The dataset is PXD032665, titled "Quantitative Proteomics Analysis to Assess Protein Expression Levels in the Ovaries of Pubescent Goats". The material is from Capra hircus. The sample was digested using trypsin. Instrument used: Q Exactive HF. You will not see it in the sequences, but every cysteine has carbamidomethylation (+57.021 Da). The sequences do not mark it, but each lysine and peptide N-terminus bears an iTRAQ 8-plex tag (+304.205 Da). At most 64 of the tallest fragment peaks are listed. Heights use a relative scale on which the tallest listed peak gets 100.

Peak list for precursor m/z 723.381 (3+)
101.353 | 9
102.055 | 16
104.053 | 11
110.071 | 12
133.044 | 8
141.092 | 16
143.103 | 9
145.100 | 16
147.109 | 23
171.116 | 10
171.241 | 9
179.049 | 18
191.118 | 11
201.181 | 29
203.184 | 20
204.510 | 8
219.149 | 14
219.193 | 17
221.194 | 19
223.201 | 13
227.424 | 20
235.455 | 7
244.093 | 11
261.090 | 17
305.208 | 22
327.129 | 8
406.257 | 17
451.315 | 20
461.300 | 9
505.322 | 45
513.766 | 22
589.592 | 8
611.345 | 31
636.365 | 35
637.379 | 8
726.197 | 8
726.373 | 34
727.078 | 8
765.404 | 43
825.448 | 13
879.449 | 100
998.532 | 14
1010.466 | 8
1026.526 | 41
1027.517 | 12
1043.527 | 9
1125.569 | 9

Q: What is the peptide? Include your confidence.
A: TVMENFVAFVDKC, 99%

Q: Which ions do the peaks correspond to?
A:
immonium E 102.06
immonium M 104.05
immonium C(cam) 133.04
y1 179.05
internal-EN 244.09
internal-ME 261.09
b1 406.26
b2 505.32
y6-NH3++ 513.77
y2 611.35
b3 636.37
y3 726.37
b4 765.40
y4 825.45
b5 879.45
b6 1026.53
y6 1043.53
b7 1125.57

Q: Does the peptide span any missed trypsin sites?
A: No cut occurred after K12, so the count is 1.